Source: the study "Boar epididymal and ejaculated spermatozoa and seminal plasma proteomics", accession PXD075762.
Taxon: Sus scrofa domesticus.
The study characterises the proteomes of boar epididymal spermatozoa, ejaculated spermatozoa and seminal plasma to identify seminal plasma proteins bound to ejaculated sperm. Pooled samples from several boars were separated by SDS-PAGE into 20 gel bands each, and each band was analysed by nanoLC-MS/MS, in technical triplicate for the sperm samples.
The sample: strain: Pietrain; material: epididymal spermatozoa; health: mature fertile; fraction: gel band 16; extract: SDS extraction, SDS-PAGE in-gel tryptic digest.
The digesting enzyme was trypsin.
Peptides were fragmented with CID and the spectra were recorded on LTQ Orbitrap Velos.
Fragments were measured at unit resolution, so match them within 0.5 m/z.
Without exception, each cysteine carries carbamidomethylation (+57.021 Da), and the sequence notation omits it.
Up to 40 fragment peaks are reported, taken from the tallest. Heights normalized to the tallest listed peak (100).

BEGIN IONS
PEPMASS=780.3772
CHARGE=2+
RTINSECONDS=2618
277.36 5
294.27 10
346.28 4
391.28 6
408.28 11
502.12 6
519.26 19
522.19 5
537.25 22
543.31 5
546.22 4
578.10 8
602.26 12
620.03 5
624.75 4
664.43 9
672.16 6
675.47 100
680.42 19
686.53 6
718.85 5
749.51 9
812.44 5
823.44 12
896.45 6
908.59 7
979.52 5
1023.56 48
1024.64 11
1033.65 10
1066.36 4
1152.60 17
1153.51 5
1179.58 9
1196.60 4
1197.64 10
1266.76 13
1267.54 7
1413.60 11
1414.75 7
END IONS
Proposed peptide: SIYGSRFPDENFK
Confidence in the match: 99%
PTMs: none; Precursor error: -1.1 ppm; Bonds covered: 9 of 12; Source protein: Peptidyl-prolyl cis-trans isomerase (PPIF, F1S2E3); Location: 149-161; Protein's organism: Sus scrofa; Observed mass: 1558.740 Da; Stretches of unproven order: S1-I2, G4-R6
Labelled peaks:
b9+: 1023.56
y4+: 537.25
y4-H2O+: 519.26
y11++: 680.42
b10+: 1152.60
b11+: 1266.76
b9+ 13C: 1024.64
y3+: 408.28
b12+: 1413.60
y2+: 294.27
y10-NH3+: 1179.58
y6+: 749.51
b6+: 664.43
b8+: 908.59
b12+ 13C: 1414.75
y3-NH3+: 391.28
y7+: 896.45
y2-NH3+: 277.36
b10+ 13C: 1153.51
y10+: 1196.60
b3-H2O+: 346.28